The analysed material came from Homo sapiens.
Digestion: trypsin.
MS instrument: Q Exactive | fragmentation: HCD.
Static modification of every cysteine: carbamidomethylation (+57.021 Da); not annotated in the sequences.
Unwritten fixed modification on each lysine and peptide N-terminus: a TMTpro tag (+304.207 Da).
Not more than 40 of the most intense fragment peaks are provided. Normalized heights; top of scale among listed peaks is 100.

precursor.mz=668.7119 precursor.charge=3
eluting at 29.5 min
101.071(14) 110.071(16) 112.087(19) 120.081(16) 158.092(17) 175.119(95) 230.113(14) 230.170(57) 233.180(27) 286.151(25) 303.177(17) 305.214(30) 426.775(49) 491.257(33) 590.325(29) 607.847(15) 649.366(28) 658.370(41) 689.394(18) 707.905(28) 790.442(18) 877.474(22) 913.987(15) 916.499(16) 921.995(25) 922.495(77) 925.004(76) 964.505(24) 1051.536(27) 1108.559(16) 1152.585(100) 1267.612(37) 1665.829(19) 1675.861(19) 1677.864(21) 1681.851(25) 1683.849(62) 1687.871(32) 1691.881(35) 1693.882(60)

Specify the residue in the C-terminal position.
R, that is, arginine.

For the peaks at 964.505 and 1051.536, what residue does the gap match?
Delta = 87.031; match: serine (S) (residue mass 87.032).

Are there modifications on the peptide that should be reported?
None to report.

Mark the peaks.
y1 +R 175.119
y2 +Q 303.177
y4 +ST 491.257
y5 +V 590.325
y6 +V 689.394
y7 +T 790.442
y8 +S 877.474
y9 +S 964.505
y10 +S 1051.536
y11 +T 1152.585
y12 +D 1267.612
b2^2 +KD 426.775
b6^2 607.847
b7^2 +T 658.370
b8^2 +V 707.905
y1-NH3 158.092
y2-NH3 286.151
b7-H2O^2 649.366
internal-TQ 230.113
immonium Q 101.071
immonium R-NH3 112.087
whole tag 305.214

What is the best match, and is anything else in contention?
1. KDTSSSTVVSTQR (high, 99%)

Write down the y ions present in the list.
y1, y2, y4, y5, y6, y7, y8, y9, y10, y11 and y12.